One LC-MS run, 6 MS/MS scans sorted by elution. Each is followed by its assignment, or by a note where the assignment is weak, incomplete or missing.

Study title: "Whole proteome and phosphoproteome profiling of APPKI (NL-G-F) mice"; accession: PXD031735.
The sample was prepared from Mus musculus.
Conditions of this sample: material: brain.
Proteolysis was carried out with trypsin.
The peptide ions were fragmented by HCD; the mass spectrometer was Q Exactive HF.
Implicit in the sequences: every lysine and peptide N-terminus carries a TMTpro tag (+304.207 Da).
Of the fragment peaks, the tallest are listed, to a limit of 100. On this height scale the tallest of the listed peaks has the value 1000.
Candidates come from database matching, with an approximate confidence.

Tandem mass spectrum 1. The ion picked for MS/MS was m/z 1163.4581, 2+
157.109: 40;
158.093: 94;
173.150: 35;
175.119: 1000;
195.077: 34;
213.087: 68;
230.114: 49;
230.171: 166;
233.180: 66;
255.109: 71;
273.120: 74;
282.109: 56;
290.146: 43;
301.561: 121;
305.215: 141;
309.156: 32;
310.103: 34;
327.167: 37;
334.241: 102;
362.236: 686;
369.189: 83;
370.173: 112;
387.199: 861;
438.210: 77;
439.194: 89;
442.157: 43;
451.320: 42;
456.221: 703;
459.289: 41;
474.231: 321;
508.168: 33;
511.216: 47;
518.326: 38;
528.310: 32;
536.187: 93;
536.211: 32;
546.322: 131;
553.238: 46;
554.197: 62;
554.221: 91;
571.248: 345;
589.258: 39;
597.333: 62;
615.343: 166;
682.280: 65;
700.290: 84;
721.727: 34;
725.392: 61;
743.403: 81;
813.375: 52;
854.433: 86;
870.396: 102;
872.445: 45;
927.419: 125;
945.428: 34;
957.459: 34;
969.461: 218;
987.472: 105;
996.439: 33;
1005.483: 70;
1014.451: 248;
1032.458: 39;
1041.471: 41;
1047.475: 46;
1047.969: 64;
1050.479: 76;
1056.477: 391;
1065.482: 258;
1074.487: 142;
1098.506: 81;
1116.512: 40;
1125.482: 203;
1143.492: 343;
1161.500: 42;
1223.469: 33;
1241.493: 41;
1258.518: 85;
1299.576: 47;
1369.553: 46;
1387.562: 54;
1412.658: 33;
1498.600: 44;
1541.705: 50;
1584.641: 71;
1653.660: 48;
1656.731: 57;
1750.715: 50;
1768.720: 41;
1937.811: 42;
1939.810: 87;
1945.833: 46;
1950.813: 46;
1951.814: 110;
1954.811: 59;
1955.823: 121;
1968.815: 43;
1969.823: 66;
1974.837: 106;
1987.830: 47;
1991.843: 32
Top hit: GPSS(+79.97)QEDESGGLEDS(+79.97)PDR - 98%
Ion assignments:
y1-H2O	157.11
y1-NH3	158.09
y1	175.12
internal-PD	213.09
y2-NH3	273.12
y2	290.15
cleaved tag	305.22
a1	334.24
b1	362.24
y3-H2O	369.19
y3-NH3	370.17
y3	387.20
y4-H3PO4	456.22
b2	459.29
a3	518.33
b3-H2O	528.31
y4-H2O	536.19
b3	546.32
y4	554.20
y5-H3PO4	571.25
b4-H3PO4	615.34
y6-H3PO4	700.29
b5-H3PO4	743.40
y7-H3PO4	813.38
y8-H3PO4	870.40
b6-H3PO4	872.45
y9-H3PO4	927.42
b7-H3PO4	987.47
y10-H3PO4	1014.45
b8-H3PO4	1116.51
y11-H3PO4	1143.49
y11-H2O	1223.47
y12-H3PO4	1258.52
y13-H3PO4	1387.56

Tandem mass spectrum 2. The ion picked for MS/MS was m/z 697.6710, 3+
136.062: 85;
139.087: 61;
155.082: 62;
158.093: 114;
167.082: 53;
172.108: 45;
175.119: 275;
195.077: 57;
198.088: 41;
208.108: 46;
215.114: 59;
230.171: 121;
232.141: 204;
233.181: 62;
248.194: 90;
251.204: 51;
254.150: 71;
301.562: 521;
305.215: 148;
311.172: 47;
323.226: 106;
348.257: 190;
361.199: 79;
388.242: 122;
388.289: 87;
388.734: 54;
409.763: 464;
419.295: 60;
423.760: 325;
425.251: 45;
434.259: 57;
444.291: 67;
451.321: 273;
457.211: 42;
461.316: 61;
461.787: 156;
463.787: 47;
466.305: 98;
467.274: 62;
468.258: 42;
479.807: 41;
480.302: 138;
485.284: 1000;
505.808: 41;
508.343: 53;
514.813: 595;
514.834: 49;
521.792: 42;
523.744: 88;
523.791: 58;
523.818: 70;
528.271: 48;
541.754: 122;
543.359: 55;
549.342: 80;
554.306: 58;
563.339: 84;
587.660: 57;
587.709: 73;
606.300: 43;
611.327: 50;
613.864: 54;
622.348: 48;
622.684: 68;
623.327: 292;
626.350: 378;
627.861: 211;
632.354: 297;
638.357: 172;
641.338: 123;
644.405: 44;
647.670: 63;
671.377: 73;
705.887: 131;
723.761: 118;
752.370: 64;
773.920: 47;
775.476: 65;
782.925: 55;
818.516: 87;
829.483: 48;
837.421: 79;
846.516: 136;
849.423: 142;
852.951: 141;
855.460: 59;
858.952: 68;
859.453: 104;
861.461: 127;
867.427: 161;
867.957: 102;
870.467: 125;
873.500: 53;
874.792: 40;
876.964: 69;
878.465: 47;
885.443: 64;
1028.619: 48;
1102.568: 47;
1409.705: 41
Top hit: RVTNAIS(+79.97)PESS(+79.97)PGVGR - 98%
Ion assignments:
y1-NH3	158.09
y1	175.12
y2-NH3	215.11
y2	232.14
internal-PGV	254.15
cleaved tag	305.22
internal-PGVG	311.17
b4++	388.24
b5++	423.76
b1	461.32
y5-NH3	468.26
b6++	480.30
y5	485.28
b7-H3PO4++	514.81
b2-NH3	543.36
y6-H3PO4	554.31
b8-H3PO4++	563.34
b9-H3PO4++	627.86
y7-H3PO4	641.34
b3-NH3	644.41
b10-H3PO4++	671.38
b4	775.48
a5	818.52
b5-NH3	829.48
b5	846.52
y9-H3PO4	867.43
b7-H3PO4	1028.62

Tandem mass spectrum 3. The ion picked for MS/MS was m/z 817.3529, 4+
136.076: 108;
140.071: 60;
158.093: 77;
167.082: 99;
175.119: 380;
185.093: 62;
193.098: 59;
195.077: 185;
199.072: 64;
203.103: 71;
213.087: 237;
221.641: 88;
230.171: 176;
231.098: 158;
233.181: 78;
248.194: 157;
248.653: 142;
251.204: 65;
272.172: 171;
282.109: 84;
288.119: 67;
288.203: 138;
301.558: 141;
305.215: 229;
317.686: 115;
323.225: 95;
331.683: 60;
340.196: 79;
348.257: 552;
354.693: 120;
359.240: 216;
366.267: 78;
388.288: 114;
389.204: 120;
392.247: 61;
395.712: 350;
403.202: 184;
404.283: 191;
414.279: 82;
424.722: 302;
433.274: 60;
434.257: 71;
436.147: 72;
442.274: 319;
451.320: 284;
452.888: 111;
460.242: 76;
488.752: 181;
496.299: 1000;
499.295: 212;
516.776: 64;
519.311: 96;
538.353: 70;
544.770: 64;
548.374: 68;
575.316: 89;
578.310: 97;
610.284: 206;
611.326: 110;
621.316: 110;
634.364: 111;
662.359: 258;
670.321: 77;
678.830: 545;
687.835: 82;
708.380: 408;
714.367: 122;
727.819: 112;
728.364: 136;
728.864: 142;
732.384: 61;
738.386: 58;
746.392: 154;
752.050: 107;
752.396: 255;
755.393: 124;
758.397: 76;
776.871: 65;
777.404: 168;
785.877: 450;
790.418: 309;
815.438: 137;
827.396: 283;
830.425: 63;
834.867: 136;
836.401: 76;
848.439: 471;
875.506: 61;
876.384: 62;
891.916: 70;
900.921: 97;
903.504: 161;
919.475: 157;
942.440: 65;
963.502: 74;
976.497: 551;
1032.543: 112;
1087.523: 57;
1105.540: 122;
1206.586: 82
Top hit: HGYQLEM(+15.99)GS(+79.97)DVDTETEGAAS(+79.97)PDHALR - 50% or HGYQLEM(+15.99)GSDVDT(+79.97)ETEGAAS(+79.97)PDHALR - 35% or something unlisted - 15%
Ion assignments for the first candidate:
imm(Y)	136.08
y1-NH3	158.09
y1	175.12
internal-PD-CO	185.09
internal-TE-CO	203.10
internal-PD	213.09
b1++	221.64
internal-TE	231.10
y4++	248.65
internal-TEG	288.12
y2	288.20
cleaved tag	305.22
b3++	331.68
y6++	354.69
y3	359.24
y7-H3PO4++	389.20
b4++	395.71
a1	414.28
y8-H3PO4++	424.72
b1	442.27
y9-H3PO4++	460.24
y10-H3PO4++	488.75
y4	496.30
b2	499.30
b6++	516.78
y5	611.33
a3	634.36
b3	662.36
y6	708.38
y7-H3PO4	777.40
b4	790.42
y8-H3PO4	848.44
a5	875.51
b5	903.50
y9-H3PO4	919.48
y10-H3PO4	976.50
b6	1032.54
y11-H3PO4	1105.54
y12-H3PO4	1206.59

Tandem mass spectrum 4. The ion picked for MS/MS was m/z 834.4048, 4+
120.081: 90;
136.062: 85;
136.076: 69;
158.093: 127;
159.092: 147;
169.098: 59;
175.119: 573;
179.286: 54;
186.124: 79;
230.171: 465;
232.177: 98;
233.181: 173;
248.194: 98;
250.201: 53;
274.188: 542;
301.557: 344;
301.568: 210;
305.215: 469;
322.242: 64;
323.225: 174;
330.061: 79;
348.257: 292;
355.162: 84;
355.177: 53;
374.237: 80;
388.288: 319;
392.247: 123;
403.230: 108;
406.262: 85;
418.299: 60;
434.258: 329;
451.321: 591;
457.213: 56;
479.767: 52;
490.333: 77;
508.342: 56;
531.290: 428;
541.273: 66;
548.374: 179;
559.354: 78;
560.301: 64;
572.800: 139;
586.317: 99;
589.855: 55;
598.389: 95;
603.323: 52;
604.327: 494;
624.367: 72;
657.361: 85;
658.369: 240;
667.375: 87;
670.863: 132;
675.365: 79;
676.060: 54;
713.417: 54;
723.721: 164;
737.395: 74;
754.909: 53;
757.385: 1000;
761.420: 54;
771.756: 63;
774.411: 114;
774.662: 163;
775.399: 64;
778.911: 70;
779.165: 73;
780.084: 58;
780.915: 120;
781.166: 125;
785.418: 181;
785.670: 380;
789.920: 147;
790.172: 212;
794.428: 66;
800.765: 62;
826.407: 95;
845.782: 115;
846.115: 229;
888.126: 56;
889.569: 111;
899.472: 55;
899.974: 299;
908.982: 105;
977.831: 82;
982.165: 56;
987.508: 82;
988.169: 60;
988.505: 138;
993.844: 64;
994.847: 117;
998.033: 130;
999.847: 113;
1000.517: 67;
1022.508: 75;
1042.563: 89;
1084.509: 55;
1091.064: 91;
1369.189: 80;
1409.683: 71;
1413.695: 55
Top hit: ETS(+79.97)PTRGEPVPAWEGKS(+79.97)PEQEVR - 80% or ET(+79.97)SPTRGEPVPAWEGKS(+79.97)PEQEVR - 20%
Ion assignments for the first candidate:
y1-NH3	158.09
imm(W)	159.09
y1	175.12
y2	274.19
cleaved tag	305.22
internal-PEQ	355.16
internal-PAW	355.18
y3	403.23
a1	406.26
b1	434.26
b6-H3PO4++	479.77
y4	531.29
internal-PTRGE	541.27
b8-H3PO4++	572.80
b3-H3PO4	604.33
y9-H3PO4++	658.37
b10-H3PO4++	670.86
b12-H3PO4++	754.91
y6	757.39
y7-H3PO4	826.41
y13-H3PO4++	899.97
y15-H3PO4++	998.03
y17-H3PO4++	1091.06

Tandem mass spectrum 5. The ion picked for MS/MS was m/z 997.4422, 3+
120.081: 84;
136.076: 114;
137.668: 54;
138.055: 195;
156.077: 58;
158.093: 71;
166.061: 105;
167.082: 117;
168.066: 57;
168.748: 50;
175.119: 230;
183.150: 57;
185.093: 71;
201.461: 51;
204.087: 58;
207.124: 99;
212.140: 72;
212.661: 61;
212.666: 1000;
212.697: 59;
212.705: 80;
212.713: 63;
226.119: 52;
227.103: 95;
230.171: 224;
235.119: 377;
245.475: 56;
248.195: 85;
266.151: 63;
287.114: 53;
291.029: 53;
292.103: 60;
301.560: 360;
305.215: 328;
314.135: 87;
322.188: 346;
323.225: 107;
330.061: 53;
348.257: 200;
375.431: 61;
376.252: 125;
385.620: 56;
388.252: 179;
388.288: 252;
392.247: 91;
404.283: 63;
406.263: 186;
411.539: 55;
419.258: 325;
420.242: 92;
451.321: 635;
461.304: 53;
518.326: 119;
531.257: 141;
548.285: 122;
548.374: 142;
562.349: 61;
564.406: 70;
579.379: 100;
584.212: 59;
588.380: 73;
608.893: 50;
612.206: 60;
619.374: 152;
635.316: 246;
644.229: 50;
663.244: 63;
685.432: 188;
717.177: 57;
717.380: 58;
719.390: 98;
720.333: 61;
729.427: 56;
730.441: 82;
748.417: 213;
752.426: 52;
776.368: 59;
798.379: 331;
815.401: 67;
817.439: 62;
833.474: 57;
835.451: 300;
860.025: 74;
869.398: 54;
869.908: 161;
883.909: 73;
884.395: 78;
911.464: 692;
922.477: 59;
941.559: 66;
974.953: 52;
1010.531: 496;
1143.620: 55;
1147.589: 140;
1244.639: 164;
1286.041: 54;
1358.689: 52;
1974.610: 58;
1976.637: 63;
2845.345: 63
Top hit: NVTESSS(+79.97)FS(+79.97)GGDNPHVLYSPEFR - 80% or NVTESS(+79.97)S(+79.97)FSGGDNPHVLYSPEFR - 10% or NVTESS(+79.97)SFS(+79.97)GGDNPHVLYSPEFR - 5%
Ion assignments for the first candidate:
imm(F)	120.08
imm(Y)	136.08
y1-NH3	158.09
y1	175.12
y3++	226.12
cleaved tag	305.22
internal-SPE	314.14
y2	322.19
b1	419.26
b2	518.33
y4-NH3	531.26
y4	548.29
b3	619.37
y5	635.32
b4	748.42
y6	798.38
b5-H2O	817.44
b5	835.45
y7	911.46
b6	922.48
y8	1010.53
y9	1147.59
y10	1244.64
y11	1358.69

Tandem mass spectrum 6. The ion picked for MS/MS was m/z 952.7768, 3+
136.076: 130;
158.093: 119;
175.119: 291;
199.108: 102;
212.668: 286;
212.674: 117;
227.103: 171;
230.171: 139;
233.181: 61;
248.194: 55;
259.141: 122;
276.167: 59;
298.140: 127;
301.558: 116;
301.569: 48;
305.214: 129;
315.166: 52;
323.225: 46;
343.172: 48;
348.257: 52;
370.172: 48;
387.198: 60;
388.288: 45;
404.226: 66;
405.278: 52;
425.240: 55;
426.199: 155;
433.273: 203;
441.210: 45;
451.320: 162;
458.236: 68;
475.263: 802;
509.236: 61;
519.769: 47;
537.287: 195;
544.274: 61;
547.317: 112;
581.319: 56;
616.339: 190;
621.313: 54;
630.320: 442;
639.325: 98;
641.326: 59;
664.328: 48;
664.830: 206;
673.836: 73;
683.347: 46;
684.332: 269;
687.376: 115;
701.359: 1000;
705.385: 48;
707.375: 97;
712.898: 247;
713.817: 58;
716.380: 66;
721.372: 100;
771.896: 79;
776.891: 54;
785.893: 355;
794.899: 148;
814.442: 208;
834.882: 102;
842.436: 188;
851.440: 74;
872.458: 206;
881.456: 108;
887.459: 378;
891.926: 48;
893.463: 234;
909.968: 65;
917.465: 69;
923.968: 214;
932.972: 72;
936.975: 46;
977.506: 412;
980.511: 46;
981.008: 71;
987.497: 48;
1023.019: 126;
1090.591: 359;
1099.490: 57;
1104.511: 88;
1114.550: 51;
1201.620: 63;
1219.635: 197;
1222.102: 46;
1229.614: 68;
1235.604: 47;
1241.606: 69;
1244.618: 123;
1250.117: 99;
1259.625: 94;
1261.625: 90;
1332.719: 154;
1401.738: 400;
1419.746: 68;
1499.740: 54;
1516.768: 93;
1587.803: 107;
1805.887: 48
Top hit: QNS(+79.97)ATERADS(+79.97)IEIYIPEAQTR - 90% or QNSAT(+79.97)ERADS(+79.97)IEIYIPEAQTR - 10%
Ion assignments for the first candidate:
imm(Y)	136.08
y1-NH3	158.09
y1	175.12
internal-PE-CO	199.11
internal-PE	227.10
y2-NH3	259.14
y2	276.17
internal-PEA	298.14
cleaved tag	305.21
internal-RAD	343.17
y3-NH3	387.20
y3	404.23
a1	405.28
internal-PEAQ	426.20
b1	433.27
y4-NH3	458.24
y4	475.26
b7-H3PO4++	537.29
b2	547.32
b3-H3PO4	616.34
b9-H3PO4++	630.32
y6-H2O	683.35
y6-NH3	684.33
b4-H3PO4	687.38
y6	701.36
b10-H3PO4++	713.82
y7	814.44
b12-H3PO4++	834.88
y15-H3PO4++	872.46
b6-H3PO4	917.47
y16-H3PO4++	936.98
y8	977.51
y17-H3PO4++	987.50
y18-H3PO4++	1023.02
y9	1090.59
y10-H2O	1201.62
y10	1219.64
b9-H3PO4	1259.63
y11	1332.72
y12-H3PO4	1401.74
y13-H3PO4	1516.77
y14-H3PO4	1587.80